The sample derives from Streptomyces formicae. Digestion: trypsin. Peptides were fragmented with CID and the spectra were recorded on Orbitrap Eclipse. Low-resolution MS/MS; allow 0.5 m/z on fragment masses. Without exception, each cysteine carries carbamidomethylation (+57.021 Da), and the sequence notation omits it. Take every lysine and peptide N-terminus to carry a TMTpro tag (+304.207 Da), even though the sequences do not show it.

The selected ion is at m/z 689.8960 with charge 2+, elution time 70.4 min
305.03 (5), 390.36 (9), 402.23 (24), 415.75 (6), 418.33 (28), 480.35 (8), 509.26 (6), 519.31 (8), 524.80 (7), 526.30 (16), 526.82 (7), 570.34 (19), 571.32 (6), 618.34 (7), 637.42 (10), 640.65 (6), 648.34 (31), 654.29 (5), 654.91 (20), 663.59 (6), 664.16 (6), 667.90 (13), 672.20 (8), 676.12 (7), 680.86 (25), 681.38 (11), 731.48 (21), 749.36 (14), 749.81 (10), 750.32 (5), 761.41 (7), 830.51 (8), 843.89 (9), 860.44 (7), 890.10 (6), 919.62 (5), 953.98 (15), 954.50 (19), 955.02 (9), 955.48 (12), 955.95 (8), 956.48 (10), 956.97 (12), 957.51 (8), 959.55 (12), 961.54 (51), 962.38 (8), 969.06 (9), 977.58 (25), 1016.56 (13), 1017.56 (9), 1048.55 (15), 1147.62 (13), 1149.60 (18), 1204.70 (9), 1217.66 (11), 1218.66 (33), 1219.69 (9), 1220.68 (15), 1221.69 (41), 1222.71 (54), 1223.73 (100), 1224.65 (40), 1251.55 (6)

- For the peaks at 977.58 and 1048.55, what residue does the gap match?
  The peaks are 70.97 apart, matching alanine (A) with residue mass 71.04.

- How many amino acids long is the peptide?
  Length: 10 residues.

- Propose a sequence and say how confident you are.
  1) ITELSEAVGR: 99%

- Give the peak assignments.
  390.36: a1, 402.23: y4, 418.33: b1, 519.31: b2, 618.34: y6, 648.34: b3, 680.86: precursor-H2O++, 731.48: y7, 761.41: b4, 830.51: b5-H2O, 860.44: y8, 959.55: b6-H2O, 961.54: y9, 962.38: y9 M+1, 977.58: b6, 1048.55: b7, 1147.62: b8, 1204.70: b9

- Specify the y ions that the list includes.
  y4, y6, y7, y8 and y9.

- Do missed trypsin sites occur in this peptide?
  None present.

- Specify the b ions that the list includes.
  b1, b2, b3, b4, b6, b7, b8 and b9.